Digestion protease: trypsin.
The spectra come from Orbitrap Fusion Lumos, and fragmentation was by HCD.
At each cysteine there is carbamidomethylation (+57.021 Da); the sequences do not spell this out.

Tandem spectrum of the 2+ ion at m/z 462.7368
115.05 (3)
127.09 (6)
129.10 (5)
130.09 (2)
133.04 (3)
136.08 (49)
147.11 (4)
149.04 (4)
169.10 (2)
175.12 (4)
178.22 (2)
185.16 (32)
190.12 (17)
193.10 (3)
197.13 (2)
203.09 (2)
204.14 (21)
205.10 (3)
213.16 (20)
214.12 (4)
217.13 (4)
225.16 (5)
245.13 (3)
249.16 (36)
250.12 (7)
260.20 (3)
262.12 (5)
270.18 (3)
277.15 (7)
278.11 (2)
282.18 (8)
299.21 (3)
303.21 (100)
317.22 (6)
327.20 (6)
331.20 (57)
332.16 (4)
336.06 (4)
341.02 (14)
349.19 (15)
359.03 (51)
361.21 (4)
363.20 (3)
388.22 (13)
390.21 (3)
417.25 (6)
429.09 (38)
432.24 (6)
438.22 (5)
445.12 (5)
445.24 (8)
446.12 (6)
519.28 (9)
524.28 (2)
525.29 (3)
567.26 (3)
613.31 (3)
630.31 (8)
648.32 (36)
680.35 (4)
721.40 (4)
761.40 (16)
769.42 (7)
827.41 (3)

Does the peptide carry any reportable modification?
Yes. Present: deamidation on N5.

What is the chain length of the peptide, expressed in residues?
8 residues in total.

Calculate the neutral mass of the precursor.
923.459 Da, obtained as 2 × (m/z − 1.00728).

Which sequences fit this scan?
YLESN[Deamidated]GIK
Probability correct: 99%

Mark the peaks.
129.10 y1-H2O+; 130.09 y1-NH3+; 136.08 imm(Y); 147.11 y1+; 249.16 a2+; 260.20 y2+; 277.15 b2+; 299.21 y3-H2O+; 317.22 y3+; 432.24 y4+; 519.28 y5+; 630.31 y6-H2O+; 648.32 y6+; 761.40 y7+